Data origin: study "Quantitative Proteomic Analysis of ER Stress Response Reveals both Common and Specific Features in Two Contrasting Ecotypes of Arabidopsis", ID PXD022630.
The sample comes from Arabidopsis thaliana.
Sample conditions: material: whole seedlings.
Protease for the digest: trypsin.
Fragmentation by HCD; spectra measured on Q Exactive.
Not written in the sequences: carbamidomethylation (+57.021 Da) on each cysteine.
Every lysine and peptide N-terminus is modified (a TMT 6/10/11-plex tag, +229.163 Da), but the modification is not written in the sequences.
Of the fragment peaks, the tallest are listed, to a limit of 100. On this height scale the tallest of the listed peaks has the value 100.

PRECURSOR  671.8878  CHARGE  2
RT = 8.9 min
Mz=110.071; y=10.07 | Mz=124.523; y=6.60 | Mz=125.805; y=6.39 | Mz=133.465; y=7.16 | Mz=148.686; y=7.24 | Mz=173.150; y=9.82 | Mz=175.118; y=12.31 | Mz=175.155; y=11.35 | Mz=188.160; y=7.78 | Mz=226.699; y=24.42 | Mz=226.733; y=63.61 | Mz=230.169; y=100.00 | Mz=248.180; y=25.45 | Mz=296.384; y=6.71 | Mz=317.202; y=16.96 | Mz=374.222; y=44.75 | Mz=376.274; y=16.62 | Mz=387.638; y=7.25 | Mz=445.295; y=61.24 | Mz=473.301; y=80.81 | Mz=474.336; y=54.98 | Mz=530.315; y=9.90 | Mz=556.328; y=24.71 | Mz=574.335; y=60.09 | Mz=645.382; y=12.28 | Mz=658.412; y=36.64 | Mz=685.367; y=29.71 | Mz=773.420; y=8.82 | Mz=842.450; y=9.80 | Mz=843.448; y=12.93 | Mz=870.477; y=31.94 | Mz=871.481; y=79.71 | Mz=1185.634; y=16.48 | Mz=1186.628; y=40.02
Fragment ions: 230.169 [tag ion], 317.202 [b1], 374.222 [b2], 376.274 [y1], 445.295 [a3], 473.301 [b3], 658.412 [y4], 685.367 [b5], 773.420 [y5], 842.450 [a7], 870.477 [b7]
Top candidate: SGVPDGQPK
Conf.: 0.98
Modifications: only the fixed ones; Mass error: -3.5 ppm; Intensity explained: 46%; Order not fixed by the main ion series: G6-Q7